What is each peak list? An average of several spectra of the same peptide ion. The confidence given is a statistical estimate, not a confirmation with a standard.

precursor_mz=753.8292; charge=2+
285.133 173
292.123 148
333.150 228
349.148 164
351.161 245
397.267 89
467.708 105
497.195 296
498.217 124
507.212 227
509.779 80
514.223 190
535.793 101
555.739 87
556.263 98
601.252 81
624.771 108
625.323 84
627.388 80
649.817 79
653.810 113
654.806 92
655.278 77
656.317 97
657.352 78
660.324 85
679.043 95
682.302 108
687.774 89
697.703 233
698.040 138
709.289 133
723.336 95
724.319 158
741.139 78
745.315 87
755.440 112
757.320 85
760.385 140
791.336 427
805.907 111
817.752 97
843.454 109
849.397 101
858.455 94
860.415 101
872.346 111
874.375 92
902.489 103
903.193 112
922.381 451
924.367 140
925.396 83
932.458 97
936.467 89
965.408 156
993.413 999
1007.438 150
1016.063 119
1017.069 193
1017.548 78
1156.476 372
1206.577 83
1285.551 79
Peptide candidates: {"HFPFFDMAYQGF": "strong, 90%"}
Calculated monoisotopic mass: 1505.6438 Da | Cleavages seen: 5 of 11 | Order not shown by the fragments: H1-F2, P3-D6, Q10-F12
Identified fragments:
351.161  y3
514.223  y4
285.133  b2
791.336  b6
922.381  b7
993.413  b8
1156.476  b9
333.150  y3-H2O
497.195  y4-NH3
965.408  a8
349.148  internal YQG
507.212  internal PFFD
709.289  internal PFFDMA

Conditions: The sample is from Zea mays. Frag. method: CID.